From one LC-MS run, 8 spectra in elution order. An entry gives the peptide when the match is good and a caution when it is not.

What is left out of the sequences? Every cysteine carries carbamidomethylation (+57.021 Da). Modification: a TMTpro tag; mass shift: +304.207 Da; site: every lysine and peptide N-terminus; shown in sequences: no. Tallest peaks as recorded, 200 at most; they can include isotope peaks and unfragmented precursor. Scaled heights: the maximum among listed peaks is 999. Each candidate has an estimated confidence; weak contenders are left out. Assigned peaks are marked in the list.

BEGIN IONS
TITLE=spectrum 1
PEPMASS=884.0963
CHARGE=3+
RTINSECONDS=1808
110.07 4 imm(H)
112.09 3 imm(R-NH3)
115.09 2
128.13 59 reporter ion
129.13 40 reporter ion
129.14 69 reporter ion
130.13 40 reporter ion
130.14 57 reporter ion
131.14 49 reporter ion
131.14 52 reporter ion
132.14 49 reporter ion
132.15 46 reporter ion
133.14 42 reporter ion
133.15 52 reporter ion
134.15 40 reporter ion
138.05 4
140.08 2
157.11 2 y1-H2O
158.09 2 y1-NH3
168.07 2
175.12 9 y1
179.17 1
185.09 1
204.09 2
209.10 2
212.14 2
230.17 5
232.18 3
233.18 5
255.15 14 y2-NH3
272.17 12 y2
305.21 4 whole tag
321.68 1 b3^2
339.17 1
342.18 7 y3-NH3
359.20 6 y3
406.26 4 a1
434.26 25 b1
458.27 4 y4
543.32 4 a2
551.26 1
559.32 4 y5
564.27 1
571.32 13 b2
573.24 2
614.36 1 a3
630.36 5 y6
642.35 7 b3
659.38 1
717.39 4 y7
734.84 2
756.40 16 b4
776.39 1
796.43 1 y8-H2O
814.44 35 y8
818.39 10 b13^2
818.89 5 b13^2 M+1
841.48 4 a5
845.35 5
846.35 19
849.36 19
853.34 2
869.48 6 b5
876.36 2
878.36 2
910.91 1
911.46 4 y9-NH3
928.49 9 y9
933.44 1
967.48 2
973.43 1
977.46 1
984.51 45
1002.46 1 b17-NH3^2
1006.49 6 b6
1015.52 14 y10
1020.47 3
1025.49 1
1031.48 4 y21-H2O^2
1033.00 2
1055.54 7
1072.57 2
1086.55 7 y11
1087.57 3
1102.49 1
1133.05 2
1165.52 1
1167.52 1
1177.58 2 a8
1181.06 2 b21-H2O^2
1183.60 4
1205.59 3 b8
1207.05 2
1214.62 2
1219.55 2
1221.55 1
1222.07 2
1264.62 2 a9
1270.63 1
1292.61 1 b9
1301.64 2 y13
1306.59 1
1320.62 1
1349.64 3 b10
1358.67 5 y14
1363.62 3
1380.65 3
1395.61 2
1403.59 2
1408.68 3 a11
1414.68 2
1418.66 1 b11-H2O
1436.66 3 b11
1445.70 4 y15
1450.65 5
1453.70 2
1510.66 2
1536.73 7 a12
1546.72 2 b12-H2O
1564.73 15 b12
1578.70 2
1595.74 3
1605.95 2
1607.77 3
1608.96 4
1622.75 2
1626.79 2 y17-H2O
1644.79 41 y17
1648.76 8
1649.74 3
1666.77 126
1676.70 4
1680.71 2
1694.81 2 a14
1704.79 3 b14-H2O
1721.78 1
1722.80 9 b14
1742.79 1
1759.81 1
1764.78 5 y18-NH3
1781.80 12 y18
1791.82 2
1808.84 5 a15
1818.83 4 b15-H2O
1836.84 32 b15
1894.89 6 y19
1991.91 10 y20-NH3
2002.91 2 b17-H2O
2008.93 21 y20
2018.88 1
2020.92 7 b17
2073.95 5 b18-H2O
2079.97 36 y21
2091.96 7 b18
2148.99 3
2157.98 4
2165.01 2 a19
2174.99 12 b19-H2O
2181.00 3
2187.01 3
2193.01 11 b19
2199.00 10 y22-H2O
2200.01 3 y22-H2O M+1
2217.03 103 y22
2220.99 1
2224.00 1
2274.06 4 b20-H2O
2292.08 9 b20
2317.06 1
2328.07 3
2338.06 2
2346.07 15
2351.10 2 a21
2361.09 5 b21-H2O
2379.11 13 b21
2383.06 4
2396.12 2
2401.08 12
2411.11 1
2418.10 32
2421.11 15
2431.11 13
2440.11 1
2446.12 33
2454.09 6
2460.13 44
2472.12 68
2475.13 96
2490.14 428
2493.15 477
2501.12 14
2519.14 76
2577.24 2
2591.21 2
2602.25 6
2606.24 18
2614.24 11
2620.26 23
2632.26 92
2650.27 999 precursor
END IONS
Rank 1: EHANIDAQSGSQASNPSATVSPR, carrying a sodium ion in place of a proton (+21.982 Da) at an undetermined site [40%]

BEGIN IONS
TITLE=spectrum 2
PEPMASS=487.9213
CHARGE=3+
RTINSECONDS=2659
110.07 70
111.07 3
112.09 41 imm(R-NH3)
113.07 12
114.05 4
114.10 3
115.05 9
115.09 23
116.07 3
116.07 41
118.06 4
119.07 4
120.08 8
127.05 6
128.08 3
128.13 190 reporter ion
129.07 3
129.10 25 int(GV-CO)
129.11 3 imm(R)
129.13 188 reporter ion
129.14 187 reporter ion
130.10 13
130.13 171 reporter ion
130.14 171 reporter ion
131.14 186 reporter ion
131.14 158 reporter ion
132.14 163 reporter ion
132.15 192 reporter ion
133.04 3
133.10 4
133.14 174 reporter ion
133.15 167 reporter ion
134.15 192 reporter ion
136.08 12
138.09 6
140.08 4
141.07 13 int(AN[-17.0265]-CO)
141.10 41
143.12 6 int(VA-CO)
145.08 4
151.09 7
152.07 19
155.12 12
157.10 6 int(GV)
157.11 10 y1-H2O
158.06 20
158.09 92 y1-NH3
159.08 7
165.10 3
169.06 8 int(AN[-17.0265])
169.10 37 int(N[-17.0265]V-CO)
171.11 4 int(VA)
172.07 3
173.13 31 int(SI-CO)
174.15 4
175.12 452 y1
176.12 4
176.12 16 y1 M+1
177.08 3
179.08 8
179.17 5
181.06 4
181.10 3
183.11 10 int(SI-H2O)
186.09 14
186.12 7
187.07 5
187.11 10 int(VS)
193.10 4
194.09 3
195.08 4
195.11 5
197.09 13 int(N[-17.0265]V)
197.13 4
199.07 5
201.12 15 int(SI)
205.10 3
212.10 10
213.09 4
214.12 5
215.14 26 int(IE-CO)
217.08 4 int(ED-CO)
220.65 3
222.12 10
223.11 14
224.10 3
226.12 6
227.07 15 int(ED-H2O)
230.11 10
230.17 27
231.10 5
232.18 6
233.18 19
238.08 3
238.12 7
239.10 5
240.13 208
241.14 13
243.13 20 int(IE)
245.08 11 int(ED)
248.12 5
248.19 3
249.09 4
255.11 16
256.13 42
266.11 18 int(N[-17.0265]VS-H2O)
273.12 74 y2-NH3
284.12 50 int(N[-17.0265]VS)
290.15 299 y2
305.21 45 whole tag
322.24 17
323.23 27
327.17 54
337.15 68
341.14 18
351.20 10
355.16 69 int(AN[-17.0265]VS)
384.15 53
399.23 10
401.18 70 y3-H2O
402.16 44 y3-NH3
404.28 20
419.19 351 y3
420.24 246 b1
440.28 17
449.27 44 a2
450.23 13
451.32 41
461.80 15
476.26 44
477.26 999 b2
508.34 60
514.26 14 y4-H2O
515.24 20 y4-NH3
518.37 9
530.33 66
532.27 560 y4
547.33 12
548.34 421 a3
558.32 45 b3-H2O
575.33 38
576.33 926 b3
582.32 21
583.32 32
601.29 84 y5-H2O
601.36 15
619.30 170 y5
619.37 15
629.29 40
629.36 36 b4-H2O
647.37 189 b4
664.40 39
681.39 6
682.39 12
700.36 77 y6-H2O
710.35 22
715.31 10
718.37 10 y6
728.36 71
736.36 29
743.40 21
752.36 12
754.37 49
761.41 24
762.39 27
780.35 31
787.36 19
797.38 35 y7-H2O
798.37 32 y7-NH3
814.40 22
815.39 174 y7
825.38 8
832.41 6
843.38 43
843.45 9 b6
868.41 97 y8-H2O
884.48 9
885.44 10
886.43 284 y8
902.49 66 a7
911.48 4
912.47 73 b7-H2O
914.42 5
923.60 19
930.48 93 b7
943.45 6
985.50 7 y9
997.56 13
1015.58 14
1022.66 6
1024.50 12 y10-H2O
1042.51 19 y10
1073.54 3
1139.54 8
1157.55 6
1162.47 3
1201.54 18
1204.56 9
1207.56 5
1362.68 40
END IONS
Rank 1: DGVAN[-17.0265]VSIEDR [60%]

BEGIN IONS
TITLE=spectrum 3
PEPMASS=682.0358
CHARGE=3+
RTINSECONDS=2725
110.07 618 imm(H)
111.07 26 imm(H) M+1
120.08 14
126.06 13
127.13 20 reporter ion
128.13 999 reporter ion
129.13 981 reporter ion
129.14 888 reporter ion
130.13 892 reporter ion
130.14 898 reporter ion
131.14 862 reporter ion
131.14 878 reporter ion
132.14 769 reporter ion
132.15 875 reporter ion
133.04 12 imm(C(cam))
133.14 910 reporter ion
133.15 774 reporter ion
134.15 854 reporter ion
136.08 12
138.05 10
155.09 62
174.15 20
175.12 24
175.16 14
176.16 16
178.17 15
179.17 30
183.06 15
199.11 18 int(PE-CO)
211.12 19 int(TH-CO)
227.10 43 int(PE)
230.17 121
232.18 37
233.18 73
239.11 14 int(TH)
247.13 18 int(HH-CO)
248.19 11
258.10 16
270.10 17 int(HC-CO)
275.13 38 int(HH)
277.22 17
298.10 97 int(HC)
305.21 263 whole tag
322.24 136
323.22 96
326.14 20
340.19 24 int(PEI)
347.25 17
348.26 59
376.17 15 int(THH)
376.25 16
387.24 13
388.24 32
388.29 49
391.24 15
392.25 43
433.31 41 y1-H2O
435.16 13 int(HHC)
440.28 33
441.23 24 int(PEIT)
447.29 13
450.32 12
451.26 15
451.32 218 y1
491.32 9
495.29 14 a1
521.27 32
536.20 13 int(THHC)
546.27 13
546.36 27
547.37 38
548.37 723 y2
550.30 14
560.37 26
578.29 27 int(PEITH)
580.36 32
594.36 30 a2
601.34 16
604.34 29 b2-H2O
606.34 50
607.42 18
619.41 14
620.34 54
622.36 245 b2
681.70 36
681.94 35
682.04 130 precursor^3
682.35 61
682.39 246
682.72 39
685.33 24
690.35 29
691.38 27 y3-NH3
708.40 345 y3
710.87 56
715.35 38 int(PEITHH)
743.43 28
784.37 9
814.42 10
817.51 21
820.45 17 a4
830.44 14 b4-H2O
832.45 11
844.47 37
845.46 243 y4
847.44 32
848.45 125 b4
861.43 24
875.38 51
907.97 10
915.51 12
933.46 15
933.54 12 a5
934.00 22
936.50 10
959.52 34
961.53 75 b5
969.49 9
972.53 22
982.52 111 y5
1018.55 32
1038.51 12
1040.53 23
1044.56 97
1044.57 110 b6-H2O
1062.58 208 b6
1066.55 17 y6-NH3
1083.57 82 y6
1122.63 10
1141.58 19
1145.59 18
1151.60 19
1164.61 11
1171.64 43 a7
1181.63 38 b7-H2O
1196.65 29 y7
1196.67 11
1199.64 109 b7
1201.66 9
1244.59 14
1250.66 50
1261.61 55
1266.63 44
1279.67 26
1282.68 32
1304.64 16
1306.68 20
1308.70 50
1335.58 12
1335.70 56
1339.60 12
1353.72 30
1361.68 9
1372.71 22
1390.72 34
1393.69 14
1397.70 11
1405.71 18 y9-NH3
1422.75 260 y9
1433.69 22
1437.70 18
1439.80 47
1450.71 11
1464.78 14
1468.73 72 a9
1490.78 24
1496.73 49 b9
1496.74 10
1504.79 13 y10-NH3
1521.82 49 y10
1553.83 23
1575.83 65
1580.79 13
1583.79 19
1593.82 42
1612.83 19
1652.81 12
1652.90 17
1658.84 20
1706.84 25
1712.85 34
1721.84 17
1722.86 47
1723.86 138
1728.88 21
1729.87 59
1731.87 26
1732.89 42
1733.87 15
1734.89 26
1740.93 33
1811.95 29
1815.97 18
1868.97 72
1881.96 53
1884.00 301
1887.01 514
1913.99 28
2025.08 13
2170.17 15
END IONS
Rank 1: W[+31.9898]VPEITHHCPK [90%]
Source protein: Cell division control protein 42 homolog (Cdc42, Q8CFN2)

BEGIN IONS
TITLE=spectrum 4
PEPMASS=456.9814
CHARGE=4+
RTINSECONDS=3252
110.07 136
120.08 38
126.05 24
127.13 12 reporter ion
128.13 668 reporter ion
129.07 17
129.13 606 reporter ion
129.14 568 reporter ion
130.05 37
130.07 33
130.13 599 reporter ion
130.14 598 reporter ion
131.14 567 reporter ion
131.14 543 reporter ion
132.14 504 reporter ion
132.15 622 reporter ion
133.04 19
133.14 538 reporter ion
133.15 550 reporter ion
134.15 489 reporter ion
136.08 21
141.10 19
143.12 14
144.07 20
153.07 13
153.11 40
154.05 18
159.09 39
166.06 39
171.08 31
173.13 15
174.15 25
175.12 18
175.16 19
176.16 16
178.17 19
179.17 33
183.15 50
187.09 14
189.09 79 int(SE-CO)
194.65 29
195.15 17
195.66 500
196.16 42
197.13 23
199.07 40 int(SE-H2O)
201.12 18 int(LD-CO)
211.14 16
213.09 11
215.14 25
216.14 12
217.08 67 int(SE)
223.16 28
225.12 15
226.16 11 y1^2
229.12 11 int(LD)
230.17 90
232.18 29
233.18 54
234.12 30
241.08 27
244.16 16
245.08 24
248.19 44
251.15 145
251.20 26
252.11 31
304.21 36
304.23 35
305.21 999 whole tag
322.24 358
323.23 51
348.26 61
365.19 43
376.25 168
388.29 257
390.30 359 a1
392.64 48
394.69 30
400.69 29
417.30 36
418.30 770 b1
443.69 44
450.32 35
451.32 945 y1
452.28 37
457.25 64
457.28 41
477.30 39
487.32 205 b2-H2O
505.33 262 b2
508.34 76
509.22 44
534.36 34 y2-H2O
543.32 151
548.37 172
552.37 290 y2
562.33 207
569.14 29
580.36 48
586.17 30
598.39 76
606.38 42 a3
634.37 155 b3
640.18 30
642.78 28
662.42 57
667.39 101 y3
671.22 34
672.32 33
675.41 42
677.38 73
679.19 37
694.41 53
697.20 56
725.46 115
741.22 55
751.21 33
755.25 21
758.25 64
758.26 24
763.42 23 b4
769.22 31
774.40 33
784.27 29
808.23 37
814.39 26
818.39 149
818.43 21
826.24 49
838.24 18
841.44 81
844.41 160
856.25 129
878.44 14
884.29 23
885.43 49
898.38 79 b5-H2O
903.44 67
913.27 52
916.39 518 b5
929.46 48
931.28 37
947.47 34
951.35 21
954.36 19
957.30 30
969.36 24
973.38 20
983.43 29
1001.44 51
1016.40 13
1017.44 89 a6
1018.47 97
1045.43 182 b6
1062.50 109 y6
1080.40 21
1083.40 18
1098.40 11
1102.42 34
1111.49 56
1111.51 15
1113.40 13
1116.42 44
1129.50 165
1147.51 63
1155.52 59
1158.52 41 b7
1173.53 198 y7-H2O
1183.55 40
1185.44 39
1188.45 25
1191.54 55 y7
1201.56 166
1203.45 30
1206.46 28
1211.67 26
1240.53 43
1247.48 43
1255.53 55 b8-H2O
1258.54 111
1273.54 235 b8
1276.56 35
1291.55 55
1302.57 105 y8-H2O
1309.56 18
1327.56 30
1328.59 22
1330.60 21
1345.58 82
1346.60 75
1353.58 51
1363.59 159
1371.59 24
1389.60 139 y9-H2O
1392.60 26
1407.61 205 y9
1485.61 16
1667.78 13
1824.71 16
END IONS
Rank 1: ISEEDELDTK and a calcium ion in place of two protons (+37.947 Da), position not fixed by the fragments [90%]
Source protein: Astrocytic phosphoprotein PEA-15 (Pea15, Q5U318)

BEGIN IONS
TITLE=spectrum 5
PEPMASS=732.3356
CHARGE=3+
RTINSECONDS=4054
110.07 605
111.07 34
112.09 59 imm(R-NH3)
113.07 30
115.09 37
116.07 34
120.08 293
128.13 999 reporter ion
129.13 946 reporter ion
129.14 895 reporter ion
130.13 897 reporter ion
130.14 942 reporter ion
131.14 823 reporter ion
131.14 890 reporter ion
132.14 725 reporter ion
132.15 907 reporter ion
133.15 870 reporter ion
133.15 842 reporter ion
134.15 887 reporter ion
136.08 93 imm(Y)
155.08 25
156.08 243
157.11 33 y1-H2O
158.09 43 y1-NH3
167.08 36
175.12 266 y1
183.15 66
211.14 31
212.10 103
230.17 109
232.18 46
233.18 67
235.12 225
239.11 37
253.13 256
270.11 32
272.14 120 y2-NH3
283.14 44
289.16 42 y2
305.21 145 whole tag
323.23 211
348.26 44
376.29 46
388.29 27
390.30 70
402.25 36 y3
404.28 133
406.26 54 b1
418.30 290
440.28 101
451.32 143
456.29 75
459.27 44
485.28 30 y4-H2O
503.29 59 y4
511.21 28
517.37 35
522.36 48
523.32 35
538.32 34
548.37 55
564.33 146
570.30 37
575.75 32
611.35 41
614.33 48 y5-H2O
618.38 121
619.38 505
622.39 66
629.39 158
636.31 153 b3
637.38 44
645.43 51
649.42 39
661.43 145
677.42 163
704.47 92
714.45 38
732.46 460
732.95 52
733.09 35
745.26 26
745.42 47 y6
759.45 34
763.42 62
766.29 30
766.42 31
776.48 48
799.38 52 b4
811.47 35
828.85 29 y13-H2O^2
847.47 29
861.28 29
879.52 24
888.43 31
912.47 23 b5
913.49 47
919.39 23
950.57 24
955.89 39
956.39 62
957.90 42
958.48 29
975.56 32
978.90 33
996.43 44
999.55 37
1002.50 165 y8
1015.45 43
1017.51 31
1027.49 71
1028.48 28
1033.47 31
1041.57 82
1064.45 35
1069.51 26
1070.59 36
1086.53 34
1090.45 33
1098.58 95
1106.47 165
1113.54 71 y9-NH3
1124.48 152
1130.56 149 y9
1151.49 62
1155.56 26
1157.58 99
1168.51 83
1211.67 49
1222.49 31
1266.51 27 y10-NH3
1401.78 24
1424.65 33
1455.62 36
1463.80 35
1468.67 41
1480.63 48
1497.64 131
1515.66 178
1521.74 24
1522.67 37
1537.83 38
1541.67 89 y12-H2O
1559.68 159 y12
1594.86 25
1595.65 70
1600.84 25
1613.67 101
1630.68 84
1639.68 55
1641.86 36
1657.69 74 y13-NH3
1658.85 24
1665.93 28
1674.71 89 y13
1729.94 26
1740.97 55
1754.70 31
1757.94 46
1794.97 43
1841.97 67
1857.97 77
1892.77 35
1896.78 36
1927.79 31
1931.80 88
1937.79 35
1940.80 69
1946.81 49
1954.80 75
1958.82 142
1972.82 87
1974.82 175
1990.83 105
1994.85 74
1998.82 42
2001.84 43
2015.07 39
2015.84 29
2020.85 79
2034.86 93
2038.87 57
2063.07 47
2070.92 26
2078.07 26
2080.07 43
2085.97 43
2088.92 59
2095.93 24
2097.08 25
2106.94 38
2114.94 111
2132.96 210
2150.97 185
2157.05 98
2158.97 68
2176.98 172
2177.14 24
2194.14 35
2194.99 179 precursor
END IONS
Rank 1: TDDYLDQPCLETINR, carrying a calcium ion in place of two protons (+37.947 Da) at an undetermined site [90%]
Source protein: Rab GDP dissociation inhibitor alpha (Gdi1, P50398)

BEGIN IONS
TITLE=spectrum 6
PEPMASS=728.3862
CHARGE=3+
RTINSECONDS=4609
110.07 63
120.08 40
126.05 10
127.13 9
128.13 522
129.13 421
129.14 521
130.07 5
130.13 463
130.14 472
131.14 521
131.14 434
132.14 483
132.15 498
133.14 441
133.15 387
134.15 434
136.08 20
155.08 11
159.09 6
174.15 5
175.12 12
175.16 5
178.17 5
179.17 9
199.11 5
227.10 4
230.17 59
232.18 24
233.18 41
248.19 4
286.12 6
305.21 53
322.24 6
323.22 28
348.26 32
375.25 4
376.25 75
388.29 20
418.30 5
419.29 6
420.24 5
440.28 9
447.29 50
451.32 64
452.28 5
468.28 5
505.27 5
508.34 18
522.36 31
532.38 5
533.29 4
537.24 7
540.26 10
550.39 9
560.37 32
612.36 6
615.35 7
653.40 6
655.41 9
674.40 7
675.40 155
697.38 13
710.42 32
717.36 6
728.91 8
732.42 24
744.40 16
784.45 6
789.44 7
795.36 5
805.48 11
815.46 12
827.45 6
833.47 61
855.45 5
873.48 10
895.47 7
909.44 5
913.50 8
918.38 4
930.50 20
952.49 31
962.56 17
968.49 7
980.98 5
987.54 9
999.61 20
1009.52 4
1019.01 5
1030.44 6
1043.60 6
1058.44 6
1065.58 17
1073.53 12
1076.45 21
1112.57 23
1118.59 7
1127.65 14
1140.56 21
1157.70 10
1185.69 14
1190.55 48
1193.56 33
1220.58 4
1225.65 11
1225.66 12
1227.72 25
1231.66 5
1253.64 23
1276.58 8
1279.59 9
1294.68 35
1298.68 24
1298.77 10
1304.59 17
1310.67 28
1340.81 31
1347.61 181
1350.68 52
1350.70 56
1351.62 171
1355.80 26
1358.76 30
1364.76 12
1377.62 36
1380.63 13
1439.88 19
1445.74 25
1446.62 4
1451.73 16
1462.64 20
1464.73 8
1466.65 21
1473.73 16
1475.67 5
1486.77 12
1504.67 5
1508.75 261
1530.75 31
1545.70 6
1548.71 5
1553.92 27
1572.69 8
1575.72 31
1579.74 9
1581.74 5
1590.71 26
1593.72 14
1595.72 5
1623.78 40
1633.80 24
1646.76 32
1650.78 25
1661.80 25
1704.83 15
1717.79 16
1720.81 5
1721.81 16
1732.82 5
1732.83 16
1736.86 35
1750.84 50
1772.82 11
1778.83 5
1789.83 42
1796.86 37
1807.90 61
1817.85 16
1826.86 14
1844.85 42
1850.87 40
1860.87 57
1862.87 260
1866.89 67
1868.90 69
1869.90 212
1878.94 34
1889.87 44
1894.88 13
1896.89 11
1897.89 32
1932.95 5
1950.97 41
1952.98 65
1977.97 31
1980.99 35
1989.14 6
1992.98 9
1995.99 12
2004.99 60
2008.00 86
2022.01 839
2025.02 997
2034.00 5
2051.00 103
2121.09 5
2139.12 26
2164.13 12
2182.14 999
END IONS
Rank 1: none found

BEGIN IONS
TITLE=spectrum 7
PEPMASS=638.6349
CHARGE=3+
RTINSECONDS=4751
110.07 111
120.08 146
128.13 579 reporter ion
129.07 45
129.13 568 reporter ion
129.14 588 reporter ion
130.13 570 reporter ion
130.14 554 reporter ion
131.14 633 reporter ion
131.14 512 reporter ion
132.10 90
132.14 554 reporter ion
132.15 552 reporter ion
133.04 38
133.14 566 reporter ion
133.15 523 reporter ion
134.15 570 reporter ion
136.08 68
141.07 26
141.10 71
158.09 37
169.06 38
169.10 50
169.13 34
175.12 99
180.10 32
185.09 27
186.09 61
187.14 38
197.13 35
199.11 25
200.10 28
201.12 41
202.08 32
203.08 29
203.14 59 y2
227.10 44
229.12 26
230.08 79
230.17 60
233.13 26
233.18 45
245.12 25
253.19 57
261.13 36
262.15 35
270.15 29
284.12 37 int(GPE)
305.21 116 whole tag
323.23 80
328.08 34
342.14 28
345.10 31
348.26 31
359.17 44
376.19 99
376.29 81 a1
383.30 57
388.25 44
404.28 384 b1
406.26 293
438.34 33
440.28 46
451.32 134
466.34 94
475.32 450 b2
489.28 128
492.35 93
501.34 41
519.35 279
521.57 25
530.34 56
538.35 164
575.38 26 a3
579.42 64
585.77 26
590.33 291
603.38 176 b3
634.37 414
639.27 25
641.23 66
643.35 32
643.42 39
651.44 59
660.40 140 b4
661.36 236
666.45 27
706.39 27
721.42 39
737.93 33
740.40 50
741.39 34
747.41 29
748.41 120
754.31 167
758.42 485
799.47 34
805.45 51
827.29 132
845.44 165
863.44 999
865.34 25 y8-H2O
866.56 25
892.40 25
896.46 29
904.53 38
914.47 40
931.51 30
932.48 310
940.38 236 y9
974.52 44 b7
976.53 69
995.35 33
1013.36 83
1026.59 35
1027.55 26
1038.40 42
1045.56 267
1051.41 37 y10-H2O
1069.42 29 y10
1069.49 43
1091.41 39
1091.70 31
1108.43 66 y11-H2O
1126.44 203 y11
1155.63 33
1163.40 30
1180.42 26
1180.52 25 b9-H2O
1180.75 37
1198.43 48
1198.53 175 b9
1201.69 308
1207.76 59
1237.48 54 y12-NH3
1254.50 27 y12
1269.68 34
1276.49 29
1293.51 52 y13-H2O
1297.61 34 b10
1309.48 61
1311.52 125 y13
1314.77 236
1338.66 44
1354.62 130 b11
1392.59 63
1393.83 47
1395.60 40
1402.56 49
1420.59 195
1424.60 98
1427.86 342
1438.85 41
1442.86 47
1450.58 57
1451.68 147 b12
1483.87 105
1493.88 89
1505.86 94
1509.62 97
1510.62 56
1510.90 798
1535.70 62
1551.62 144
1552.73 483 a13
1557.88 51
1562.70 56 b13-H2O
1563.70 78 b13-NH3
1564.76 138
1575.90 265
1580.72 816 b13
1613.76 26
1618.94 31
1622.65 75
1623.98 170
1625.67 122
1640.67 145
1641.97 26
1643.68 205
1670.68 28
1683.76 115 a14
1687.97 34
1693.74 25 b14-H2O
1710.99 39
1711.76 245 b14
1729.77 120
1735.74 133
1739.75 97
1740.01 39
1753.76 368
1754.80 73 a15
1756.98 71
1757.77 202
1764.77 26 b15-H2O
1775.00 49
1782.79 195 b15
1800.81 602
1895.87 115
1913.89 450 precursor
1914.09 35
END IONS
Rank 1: VAQGQGEGEVGPEMAL plus a calcium ion in place of two protons (+37.947 Da), site not determined [90%]
Source protein: NADH dehydrogenase [ubiquinone] 1 beta subcomplex subunit 7 (Ndufb7, D3ZLT1)

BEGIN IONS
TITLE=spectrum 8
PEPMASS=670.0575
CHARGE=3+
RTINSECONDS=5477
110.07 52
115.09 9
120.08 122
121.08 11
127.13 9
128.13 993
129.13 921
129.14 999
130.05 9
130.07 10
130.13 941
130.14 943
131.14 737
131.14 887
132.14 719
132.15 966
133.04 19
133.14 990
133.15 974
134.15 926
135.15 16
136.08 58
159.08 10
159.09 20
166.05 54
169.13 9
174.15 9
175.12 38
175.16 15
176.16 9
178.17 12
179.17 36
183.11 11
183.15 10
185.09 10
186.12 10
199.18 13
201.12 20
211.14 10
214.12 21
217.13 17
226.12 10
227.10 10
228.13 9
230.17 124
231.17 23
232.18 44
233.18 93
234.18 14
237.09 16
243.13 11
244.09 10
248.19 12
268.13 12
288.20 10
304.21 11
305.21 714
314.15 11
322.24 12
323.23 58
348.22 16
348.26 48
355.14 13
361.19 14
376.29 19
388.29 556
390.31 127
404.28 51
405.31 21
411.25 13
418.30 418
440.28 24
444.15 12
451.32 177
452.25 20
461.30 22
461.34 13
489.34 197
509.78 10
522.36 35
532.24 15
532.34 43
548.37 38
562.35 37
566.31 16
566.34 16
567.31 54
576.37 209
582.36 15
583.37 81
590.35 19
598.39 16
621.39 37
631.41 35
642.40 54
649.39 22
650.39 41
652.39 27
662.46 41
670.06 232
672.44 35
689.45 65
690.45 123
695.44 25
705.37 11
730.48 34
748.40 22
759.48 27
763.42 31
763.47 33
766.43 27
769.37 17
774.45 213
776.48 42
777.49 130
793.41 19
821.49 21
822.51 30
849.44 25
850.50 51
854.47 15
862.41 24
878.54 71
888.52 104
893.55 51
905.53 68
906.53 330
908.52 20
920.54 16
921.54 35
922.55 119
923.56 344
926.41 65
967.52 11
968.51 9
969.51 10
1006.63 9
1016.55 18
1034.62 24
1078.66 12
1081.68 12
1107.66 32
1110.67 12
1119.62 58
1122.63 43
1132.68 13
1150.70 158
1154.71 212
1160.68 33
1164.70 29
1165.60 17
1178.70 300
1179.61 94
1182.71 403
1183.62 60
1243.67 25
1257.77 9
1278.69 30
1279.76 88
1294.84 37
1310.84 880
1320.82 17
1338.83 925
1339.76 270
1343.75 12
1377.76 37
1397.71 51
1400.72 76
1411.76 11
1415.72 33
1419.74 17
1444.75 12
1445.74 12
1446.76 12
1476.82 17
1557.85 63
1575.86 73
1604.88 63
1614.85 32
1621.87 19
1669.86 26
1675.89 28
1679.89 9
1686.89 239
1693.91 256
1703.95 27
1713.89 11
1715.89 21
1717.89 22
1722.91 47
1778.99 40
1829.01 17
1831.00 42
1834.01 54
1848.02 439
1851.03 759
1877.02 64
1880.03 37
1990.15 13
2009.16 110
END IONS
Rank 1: unassigned

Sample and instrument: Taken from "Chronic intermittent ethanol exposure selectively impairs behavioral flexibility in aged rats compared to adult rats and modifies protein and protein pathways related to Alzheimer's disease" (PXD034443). Material from Rattus norvegicus was analysed. Conditions of this sample: material: hippocampus; time: aged (70 weeks old at start); tmt mix: ethanol gavage and water gavage rats; fraction: 10. Enzymatic digestion was performed using trypsin. MS used: Q Exactive HF.